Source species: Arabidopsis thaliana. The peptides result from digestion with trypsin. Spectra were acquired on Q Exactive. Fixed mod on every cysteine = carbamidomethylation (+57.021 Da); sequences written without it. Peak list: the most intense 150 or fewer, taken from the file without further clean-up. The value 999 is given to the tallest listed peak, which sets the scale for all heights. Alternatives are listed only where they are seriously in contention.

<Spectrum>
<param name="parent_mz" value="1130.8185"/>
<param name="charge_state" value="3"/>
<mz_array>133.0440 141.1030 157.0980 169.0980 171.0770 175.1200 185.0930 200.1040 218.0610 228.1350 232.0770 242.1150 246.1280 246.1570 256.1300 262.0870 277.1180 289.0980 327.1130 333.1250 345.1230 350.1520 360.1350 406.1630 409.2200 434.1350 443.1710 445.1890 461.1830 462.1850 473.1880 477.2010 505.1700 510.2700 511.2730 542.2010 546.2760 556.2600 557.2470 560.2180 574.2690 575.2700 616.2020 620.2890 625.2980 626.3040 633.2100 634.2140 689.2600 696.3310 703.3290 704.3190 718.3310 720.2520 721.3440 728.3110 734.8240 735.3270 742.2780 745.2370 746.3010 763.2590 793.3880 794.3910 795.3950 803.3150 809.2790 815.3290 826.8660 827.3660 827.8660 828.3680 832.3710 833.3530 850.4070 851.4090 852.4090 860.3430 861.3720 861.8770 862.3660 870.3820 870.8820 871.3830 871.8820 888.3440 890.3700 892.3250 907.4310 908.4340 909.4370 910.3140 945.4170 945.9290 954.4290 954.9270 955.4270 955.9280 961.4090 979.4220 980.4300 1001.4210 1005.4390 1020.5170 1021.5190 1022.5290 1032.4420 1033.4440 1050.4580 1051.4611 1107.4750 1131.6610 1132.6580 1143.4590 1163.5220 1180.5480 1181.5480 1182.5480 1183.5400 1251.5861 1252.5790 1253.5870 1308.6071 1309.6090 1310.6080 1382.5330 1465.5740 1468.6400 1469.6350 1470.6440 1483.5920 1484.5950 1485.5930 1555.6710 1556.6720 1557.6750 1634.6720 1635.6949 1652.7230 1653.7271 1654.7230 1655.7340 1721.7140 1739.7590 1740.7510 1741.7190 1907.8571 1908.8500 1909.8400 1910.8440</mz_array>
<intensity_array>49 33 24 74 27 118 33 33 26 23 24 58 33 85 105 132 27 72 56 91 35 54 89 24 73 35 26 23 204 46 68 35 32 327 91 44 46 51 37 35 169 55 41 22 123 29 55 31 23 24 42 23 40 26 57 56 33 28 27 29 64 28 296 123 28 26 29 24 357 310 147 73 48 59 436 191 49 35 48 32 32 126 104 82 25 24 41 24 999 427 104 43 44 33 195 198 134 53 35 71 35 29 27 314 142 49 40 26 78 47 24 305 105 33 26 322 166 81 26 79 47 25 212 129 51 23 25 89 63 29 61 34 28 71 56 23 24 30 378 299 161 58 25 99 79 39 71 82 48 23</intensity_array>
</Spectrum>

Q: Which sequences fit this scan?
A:
- TCAQIFEEAGCDTPASPSCGACLGGPADTYAR [99%]

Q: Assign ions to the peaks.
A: 907.43 [y9] | 850.41 [y8] | 908.43 [y9 isotope] | 1652.72 [y16] | 826.87 [y16++] | 510.27 [y4] | 1180.55 [y11] | 1020.52 [y10] | 827.37 [y16++ isotope] | 1653.73 [y16 isotope] | 793.39 [y7] | 1308.61 [y13] | 461.18 [b4] | 954.93 [y19++ isotope] | 954.43 [y19++] | 851.41 [y8 isotope] | 574.27 [b5] | 1181.55 [y11 isotope] | 1654.72 [y16 2nd isotope] | 827.87 [y16++ 2nd isotope] | 1021.52 [y10 isotope] | 955.43 [y19++ 2nd isotope] | 262.09 [b2] | 1309.61 [y13 isotope] | 870.38 [y17++] | 794.39 [y7 isotope] | 625.30 [y5] | 175.12 [y1] | 256.13 [internal-PAS] | 870.88 [y17++ isotope] | 909.44 [y9 2nd isotope] | 1739.76 [y17] | 511.27 [y4 isotope] | 333.13 [b3] | 360.14 [internal-CAQ] | 1468.64 [y14] | 246.16 [y2] | 871.38 [y17++ 2nd isotope] | 1908.85 [y19 isotope] | 1182.55 [y11 2nd isotope] | 1251.59 [y12] | 1740.75 [y17 isotope] | 1050.46 [b9] | 169.10 [internal-PA] | 828.37 [y16++ 3rd isotope] | 409.22 [y3] | 289.10 [internal-AGC] | 1555.67 [y15] | 1907.86 [y19] | 979.42 [b8] | 1469.64 [y14 isotope] | 1483.59 [b13] | 833.35 [b7-NH3] | 1655.73 [y16 3rd isotope] | 721.34 [b6] | 327.11 [internal-PSC-H2O] | 1556.67 [y15 isotope] | 575.27 [b5 isotope] | 955.93 [y19++ 3rd isotope] | 556.26 [b5-H2O] | 1310.61 [y13 2nd isotope] | 133.04 [imm(C(cam))] | 852.41 [y8 2nd isotope] | 1022.53 [y10 2nd isotope] | 832.37 [b7-H2O] | 861.37 [y17-H2O++] | 1909.84 [y19 2nd isotope] | 1252.58 [y12 isotope] | 1051.46 [b9 isotope] | 462.19 [b4 isotope] | 546.28 [a5] | 945.42 [y19-H2O++] | 703.33 [b6-H2O] | 1032.44 [b9-H2O] | 557.25 [b5-NH3] | 961.41 [b8-H2O] | 980.43 [b8 isotope] | 477.20 [internal-FEEA] | 434.14 [internal-GCDT] | 345.12 [internal-PSC] | 1484.60 [b13 isotope] | 185.09 [internal-SP] | 141.10 [internal-PA-CO] | 200.10 [internal-AQ] | 734.82 [y14++] | 861.88 [y17-H2O++ isotope] | 1635.69 [y16-NH3] | 1470.64 [y14 2nd isotope] | 626.30 [y5 isotope] | 1485.59 [b13 2nd isotope] | 735.33 [y14++ isotope] | 795.40 [y7 2nd isotope] | 277.12 [internal-FE] | 1033.44 [b9-H2O isotope] | 1163.52 [y11-NH3] | 443.17 [b4-H2O] | 218.06 [internal-GC] | 1253.59 [y12 2nd isotope] | 871.88 [y17++ 3rd isotope] | 1465.57 [b13-H2O] | 406.16 [internal-FEE] | 696.33 [y6] | 232.08 [internal-CA] | 157.10 [internal-SP-CO] | 1107.48 [b10] | 1382.53 [b12] | 1910.84 [y19 3rd isotope] | 1557.68 [y15 2nd isotope] | 228.14 [internal-LGG]

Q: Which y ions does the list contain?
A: y1, y2, y3, y4, y5, y6, y7, y8, y9, y10, y11, y12, y13, y14, y15, y16, y17 and y19.

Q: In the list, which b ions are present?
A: b2, b3, b4, b5, b6, b8, b9, b10, b12 and b13.

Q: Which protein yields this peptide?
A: 3-isopropylmalate dehydratase large subunit, chloroplastic (IIL1, Q94AR8), residues 427 to 458 (other genes whose proteins hold it: 3).

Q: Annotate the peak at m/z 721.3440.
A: What appears at m/z 721.3440 is b6, namely the first 6 residues (TCAQIF), charge 1+.